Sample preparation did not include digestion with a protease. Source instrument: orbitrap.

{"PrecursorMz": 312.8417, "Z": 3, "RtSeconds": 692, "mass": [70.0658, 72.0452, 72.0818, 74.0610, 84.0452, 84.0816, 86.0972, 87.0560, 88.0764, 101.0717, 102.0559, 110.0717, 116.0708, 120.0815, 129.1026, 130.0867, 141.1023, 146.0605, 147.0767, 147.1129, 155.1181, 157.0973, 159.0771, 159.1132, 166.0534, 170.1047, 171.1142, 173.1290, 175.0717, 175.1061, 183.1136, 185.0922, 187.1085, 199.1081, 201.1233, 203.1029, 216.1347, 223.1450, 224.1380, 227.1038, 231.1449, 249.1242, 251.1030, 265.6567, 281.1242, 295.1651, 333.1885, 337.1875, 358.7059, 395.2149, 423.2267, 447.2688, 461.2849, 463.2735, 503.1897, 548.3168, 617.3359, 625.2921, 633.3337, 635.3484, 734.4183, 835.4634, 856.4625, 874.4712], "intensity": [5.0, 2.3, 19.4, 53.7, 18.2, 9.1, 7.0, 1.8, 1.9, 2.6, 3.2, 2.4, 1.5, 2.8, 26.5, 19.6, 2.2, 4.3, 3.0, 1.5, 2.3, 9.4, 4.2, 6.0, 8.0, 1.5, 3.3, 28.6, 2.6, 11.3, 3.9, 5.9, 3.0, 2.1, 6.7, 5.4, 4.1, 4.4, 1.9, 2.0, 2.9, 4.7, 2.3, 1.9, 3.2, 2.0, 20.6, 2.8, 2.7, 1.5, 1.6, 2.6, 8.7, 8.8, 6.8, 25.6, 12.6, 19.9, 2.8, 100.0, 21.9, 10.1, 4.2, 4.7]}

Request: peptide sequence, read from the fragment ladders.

The 3+ precursor at m/z 312.8417 corresponds to a neutral mass of 935.503 Da.

Series: y; read from: C-terminus; start: water plus a proton (19.018):
y 333.1885: +314.1707 = perhaps K + W (order unknown)
y 461.2849: +128.0964 = K
y 548.3168: +87.0319 = S
y 635.3484: +87.0316 = S
y 734.4183: +99.0699 = V
y 835.4634: +101.0451 = T
The whole peptide (MH+) lies 101.05 above the last y ion, matching T

What the steps support is TTVSSK(314.1707 Da); they leave the rest open.

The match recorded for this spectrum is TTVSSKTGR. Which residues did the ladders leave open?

- TGR: calculated 314.170, observed 314.1707
Whole peptide: calculated 935.504 Da, measured 935.503.

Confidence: 99%
Fragment annotation:
333.1885  y3
461.2849  y4
231.1449  y4++
548.3168  y5
635.3484  y6
734.4183  y7
835.4634  y8
203.1029  b2
265.6567  y5-H2O++
617.3359  y6-H2O
358.7059  y7-H2O++
185.0922  b2-H2O
74.0610  a1
175.1061  a2
147.0767  internal SS-CO
159.0771  internal TG
159.1132  internal VS-CO
173.1290  internal TV-CO
175.0717  internal SS
183.1136  internal TV-H2O
187.1085  internal VS
201.1233  internal TV
216.1347  internal SK
72.0818  Imm-V
84.0816  Imm-K-NH3